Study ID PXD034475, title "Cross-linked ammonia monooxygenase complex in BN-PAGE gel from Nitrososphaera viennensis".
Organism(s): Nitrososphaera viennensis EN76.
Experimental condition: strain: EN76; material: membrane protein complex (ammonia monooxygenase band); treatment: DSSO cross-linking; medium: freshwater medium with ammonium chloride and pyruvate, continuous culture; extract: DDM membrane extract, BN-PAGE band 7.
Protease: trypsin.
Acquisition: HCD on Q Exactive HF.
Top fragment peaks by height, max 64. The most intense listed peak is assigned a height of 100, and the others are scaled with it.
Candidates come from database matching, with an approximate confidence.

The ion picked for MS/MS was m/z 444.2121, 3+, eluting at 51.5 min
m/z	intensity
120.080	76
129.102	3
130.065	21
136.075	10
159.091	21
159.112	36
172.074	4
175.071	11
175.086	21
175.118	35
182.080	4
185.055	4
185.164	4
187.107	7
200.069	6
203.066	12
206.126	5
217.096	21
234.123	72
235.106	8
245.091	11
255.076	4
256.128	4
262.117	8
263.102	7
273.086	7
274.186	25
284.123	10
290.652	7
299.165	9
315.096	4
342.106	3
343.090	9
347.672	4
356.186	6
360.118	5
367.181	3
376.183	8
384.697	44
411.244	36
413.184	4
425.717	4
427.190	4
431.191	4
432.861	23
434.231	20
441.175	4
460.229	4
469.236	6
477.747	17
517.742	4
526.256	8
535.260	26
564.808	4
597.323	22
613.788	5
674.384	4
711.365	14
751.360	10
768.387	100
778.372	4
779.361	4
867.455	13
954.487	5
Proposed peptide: NFDSVGNWHVR
Conf.: confident
Could also be: -
PTMs: none; Elemental formula: C59H83N19O17; Theoretical neutral mass: 1329.6214 Da; From protein: Radical SAM domain protein (NVIE_007540, A0A060HP57); Protein's organism: Nitrososphaera viennensis; Measured neutral mass: 1329.614 Da; Order not shown by the fragments: N1-F2
Fragment assignments:
120.080 Imm-F
159.091 Imm-W
159.112 int(SV-28)
175.071 int(DS-28)
175.118 y1
185.055 int(DS-18)
187.107 int(SV)
203.066 int(DS)
206.126 y3^2
234.123 a2
235.106 int(FD-28)
245.091 b2-17
262.117 b2
263.102 int(FD)
274.186 y2
290.652 y4-17^2
299.165 y4^2
347.672 y5-17^2
356.186 y5^2
360.118 b3-17
376.183 y6-17^2
384.697 y6^2
411.244 y3
425.717 y7-17^2
434.231 y7^2
469.236 y8-17^2
477.747 y8^2
526.256 y9-18^2
535.260 y9^2
597.323 y4
711.365 y5
751.360 y6-17
768.387 y6
867.455 y7
954.487 y8